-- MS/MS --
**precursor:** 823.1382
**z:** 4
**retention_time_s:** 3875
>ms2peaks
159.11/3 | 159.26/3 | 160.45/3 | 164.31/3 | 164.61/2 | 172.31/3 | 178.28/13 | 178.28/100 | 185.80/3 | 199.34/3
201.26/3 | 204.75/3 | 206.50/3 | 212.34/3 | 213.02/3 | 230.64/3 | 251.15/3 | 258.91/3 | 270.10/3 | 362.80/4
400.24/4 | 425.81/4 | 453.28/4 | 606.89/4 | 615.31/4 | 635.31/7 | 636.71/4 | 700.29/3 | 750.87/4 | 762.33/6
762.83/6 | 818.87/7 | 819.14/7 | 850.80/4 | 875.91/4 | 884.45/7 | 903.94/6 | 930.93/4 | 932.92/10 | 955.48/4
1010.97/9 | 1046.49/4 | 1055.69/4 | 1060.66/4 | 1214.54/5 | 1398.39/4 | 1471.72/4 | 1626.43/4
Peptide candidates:
1. DIERDAALAENAGVDILFTPDAHDM(ox)YPGEK [uncertain, 60%]
Observed mass: 3288.524 Da
Assignments:
b12^2: 635.31
y13^2: 762.33
y13^2 13C: 762.83
y14^2: 818.87
b8: 884.45
y16^2: 932.92
b9: 955.48
y18^2: 1010.97
y19^2: 1046.49

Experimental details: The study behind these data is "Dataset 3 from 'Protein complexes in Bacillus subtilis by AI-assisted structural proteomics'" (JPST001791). The biological material was derived from Bacillus subtilis subsp. subtilis str. 168. Protease: trypsin. Source instrument: Orbitrap Fusion Lumos.